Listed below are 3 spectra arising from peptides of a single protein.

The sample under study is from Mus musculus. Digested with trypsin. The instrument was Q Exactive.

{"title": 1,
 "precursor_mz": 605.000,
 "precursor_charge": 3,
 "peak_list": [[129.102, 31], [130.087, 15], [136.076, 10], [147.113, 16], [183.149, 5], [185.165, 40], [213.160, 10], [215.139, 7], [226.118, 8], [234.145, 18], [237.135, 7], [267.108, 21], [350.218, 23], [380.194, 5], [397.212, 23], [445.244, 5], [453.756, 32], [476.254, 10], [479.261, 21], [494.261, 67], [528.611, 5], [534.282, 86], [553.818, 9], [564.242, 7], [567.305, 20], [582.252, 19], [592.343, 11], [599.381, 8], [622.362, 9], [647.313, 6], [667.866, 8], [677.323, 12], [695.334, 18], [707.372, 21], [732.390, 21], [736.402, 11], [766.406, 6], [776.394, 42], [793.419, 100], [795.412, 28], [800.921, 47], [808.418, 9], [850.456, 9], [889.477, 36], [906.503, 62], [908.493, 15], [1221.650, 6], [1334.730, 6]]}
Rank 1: IVHEIDSILGNKPYSK, almost certain
Labelled peaks: 793.419 y7, 534.282 y14^3, 494.261 y4, 906.503 y8, 800.921 y14^2, 776.394 b7-18, 185.165 a2, 889.477 b8-18, 453.756 y8^2, 129.102 y1-18, 350.218 b3, 397.212 y3, 267.108 int HE, 479.261 b4, 707.372 b6, 732.390 y13^2, 567.305 y15^3, 234.145 y2, 147.113 y1, 130.087 y1-17, 592.343 b5, 736.402 y6, 136.076 imm(Y), 213.160 b2, 476.254 y4-18, 553.818 y10^2, 622.362 y5, 850.456 y15^2, 667.866 y12^2, 237.135 int VH, 1221.650 y11, 1334.730 y12, 380.194 int HEI, 445.244 b8-18^2

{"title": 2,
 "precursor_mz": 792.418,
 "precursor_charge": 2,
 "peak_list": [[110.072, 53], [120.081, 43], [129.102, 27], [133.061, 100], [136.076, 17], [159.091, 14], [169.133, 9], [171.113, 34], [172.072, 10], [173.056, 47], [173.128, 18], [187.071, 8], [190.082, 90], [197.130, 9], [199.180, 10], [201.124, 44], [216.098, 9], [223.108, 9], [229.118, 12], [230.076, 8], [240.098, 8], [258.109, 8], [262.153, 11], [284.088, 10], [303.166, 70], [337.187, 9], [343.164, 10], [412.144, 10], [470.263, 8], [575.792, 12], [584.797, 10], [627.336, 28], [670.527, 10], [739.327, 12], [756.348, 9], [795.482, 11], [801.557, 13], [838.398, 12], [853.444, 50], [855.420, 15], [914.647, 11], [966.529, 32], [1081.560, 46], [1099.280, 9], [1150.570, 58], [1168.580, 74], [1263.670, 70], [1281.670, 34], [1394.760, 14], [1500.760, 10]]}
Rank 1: LSSSIVHEIDSILGN, almost certain
Labelled peaks: 133.061 y1, 190.082 y2, 1168.580 b11, 303.166 y3, 1263.670 b12-18, 1150.570 b11-18, 110.072 imm(H), 853.444 b8, 173.056 y2-17, 1081.560 b10, 201.124 b2, 171.113 int LG, 1281.670 b12, 966.529 b9, 173.128 a2, 1394.760 b13, 229.118 int ID, 575.792 b11-18^2, 172.072 y2-18, 584.797 b11^2, 470.263 b5-18

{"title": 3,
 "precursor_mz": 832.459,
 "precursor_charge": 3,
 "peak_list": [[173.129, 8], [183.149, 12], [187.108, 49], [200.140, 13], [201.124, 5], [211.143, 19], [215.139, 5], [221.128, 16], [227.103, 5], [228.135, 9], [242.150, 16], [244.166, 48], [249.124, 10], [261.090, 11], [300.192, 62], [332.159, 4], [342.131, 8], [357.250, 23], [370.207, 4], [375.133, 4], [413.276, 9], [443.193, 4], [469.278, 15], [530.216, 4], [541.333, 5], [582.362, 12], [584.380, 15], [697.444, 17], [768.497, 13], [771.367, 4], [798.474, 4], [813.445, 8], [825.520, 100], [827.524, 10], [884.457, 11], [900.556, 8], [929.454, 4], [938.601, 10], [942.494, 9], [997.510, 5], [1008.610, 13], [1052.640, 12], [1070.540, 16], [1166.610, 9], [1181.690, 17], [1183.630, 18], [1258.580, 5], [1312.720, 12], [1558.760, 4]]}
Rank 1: SVLLGASNAEQLMENIGAIQVLPK, almost certain
Labelled peaks: 825.520 y8, 300.192 b3, 187.108 b2, 244.166 y2, 357.250 y3, 211.143 int LP, 1183.630 b12, 1181.690 y11, 242.150 int QL, 1070.540 b11, 584.380 y5, 200.140 int NI-28, 768.497 y7, 183.149 int LP-28, 1052.640 y10, 1312.720 y12, 261.090 int ME, 938.601 y9, 228.135 int NI, 413.276 b4, 942.494 b10, 1166.610 b12-17, 813.445 b9, 541.333 b6, 370.207 int GAIQ, 375.133 int MEN

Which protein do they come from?
Voltage-gated potassium channel subunit beta-2 (Kcnab2, P62482).

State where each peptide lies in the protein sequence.
SVLLGASNAEQLMENIGAIQVLPK (319-342), LSSSIVHEIDSILGN (343-357), IVHEIDSILGNKPYSK (347-362).

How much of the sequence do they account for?
44/367 residues (12%).